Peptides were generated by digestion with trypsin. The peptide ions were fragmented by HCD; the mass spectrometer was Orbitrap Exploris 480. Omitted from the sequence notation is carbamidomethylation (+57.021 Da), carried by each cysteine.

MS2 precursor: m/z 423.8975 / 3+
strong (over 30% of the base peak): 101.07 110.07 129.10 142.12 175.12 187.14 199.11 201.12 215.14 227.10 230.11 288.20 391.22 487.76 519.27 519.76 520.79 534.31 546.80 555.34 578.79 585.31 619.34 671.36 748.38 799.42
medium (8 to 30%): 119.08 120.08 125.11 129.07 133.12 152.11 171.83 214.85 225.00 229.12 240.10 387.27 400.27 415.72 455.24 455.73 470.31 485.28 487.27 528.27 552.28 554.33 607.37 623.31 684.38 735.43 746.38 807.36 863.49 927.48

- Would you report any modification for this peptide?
  Yes, as follows: oxidation on M7.

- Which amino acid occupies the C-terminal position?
  Arginine (R)

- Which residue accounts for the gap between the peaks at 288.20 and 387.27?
  For a gap of 99.07, the match is valine (V), with residue mass 99.07.

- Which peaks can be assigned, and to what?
  175.12 [y1 +R], 288.20 [y2 +I], 387.27 [y3 +V], 534.31 [y4 +M[+15.9949]], 671.36 [y5 +H], 799.42 [y6 +Q], 927.48 [y7 +Q], 528.27 [y8^2 +Q], 578.79 [y9^2 +T], 215.14 [b2 +LT], 470.31 [y4-CH4SO], 607.37 [y5-CH4SO], 863.49 [y7-CH4SO], 455.73 [y7-NH3^2], 519.76 [y8-NH3^2], 546.80 [y9-CH4SO^2], 187.14 [a2], 101.07 [immonium Q], 110.07 [immonium H]

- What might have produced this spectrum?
  LTQQQHM[+15.9949]VIR (99%)